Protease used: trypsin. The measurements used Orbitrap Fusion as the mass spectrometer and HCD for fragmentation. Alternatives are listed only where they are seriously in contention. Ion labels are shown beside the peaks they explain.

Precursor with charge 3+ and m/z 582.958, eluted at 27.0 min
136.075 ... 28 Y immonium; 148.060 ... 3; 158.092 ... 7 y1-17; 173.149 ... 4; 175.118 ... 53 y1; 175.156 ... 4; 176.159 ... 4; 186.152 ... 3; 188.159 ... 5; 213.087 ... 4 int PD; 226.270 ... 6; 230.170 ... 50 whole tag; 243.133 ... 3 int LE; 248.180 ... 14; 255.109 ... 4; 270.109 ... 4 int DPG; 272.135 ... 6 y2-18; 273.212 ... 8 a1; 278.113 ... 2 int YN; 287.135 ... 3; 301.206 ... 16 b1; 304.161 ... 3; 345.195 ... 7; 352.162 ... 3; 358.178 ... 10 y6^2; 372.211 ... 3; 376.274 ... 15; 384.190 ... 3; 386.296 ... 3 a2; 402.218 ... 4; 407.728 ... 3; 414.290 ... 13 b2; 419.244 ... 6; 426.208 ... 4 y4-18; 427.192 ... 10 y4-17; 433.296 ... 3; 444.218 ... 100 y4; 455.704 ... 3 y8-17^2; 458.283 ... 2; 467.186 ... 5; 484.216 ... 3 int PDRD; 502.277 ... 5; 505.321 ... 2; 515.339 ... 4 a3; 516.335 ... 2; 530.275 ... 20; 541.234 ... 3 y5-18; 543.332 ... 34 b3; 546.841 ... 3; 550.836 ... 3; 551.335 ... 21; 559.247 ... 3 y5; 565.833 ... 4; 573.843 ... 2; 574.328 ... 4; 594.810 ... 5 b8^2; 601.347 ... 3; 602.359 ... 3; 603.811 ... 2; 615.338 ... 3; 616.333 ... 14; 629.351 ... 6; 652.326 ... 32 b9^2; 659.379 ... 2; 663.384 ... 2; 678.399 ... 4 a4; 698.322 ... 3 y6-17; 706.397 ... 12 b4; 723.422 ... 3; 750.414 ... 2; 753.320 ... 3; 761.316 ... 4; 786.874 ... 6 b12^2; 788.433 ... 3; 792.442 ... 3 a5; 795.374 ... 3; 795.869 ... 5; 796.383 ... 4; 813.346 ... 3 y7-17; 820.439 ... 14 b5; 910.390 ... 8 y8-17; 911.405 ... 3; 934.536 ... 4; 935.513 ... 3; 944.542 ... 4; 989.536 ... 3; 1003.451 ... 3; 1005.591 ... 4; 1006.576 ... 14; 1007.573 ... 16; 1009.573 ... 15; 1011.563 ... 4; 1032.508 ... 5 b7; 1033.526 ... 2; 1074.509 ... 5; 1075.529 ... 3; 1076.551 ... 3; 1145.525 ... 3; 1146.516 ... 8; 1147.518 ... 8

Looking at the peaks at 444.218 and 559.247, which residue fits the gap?
Gap 115.029: aspartate (D), residue mass 115.027.

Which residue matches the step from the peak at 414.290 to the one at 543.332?
The interval measures 129.042 and matches glutamate (E), residue mass 129.043.

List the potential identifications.
(tmt)-ALEYNPDRDPGDR 99%

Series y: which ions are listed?
y1, y4, y5 and y6.

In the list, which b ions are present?
b1, b2, b3, b4, b5, b7, b8, b9 and b12.

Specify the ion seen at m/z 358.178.
Ion: y6^2. m/z: 358.178. Corresponds to the last 6 residues (RDPGDR), charge 2+.

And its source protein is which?
ATPase family AAA domain-containing protein 2 (ATAD2, Q6PL18), residues 1060 to 1072.